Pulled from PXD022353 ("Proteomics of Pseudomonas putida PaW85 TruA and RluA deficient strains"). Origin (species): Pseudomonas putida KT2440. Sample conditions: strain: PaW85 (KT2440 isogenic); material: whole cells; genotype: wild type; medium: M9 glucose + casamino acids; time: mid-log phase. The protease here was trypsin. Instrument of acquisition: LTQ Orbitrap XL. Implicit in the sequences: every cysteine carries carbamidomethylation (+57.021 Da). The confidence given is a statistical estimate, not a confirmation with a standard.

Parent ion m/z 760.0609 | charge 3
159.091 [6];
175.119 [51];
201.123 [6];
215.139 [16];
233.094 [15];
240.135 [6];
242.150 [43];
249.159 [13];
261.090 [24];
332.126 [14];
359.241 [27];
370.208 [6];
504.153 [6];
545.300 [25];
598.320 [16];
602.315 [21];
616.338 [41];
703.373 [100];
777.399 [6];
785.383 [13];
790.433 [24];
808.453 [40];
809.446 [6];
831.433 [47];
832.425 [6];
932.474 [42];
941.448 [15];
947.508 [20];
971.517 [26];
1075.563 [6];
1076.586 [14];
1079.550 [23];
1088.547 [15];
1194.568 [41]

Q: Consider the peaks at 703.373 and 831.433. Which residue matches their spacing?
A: The gap is 128.060, which matches glutamine (Q), residue mass 128.059.

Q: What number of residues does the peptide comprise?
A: Its length is 20 residues.

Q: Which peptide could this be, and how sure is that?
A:
* IQQLDPIYIDFTQSAADALR - 0.99

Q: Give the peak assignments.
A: 703.373 -> y7 | 175.119 -> y1 | 831.433 -> y8 | 242.150 -> b2 | 932.474 -> y9 | 1194.568 -> y11 | 616.338 -> y6 | 808.453 -> b7 | 359.241 -> y3 | 971.517 -> b8 | 545.300 -> y5 | 790.433 -> b7-H2O | 1079.550 -> y10 | 602.315 -> int(PIYID) | 598.320 -> b5 | 832.425 -> y15-NH3^2 | 370.208 -> b3

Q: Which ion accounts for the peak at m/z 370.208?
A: The peak at m/z 370.208 is b3: the first 3 residues (IQQ), charge 1+.

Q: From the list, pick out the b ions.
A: b2, b3, b5, b7 and b8.

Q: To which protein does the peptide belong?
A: Multidrug efflux RND membrane fusion protein MexC (mexC, Q88J32), residues 204 to 223.